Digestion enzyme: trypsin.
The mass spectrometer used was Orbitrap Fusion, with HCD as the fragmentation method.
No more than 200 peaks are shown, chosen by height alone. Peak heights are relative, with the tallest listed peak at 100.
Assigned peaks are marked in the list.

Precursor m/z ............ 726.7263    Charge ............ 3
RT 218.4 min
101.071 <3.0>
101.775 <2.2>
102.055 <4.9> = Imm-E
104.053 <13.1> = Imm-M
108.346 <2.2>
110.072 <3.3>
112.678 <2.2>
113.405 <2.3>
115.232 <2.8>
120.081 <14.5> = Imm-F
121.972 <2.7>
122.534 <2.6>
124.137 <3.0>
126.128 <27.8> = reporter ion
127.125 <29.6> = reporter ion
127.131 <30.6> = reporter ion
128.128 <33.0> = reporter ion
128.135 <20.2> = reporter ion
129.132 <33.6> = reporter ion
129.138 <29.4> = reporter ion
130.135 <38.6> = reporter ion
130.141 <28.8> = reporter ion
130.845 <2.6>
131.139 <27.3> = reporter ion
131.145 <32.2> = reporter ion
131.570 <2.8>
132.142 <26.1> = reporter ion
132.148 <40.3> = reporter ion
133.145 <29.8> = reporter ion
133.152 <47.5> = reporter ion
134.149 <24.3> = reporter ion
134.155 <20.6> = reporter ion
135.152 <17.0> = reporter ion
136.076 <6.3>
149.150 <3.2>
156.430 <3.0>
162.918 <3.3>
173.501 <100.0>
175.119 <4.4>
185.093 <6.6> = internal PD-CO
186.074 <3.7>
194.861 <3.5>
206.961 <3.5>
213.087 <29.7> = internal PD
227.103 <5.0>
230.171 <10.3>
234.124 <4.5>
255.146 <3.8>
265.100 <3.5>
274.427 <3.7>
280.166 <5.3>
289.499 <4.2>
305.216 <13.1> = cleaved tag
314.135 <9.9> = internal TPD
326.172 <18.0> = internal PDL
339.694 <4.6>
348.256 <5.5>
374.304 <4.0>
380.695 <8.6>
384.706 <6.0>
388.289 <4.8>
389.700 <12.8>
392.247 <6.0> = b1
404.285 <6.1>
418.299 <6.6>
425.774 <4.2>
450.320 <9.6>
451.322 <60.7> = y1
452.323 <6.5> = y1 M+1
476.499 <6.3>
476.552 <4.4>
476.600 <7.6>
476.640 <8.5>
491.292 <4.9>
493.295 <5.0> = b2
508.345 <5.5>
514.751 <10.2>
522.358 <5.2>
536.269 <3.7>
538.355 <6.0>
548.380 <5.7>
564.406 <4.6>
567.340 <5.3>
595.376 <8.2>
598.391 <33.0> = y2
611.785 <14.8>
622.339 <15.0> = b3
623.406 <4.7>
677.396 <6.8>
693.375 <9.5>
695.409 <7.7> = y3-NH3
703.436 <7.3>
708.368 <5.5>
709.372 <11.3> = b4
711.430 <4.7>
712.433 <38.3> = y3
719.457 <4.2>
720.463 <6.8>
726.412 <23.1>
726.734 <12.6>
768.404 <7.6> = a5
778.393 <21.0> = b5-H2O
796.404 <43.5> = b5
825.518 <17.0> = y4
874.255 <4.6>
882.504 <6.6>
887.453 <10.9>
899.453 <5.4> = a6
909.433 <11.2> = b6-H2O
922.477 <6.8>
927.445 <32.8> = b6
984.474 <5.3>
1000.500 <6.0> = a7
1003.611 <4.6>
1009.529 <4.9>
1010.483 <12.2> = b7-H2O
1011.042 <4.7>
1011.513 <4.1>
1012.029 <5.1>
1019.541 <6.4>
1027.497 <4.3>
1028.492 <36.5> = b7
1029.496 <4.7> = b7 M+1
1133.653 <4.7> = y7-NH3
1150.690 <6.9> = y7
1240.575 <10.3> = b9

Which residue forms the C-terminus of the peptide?
Lysine (K).

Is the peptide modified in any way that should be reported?
Yes - a TMTpro tag on the N-terminus and a TMTpro tag on K14.

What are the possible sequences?
[TMTpro]-STESSMTPDLLNFK[TMTpro]
Probability correct: 99%
Alternative assignments: n/a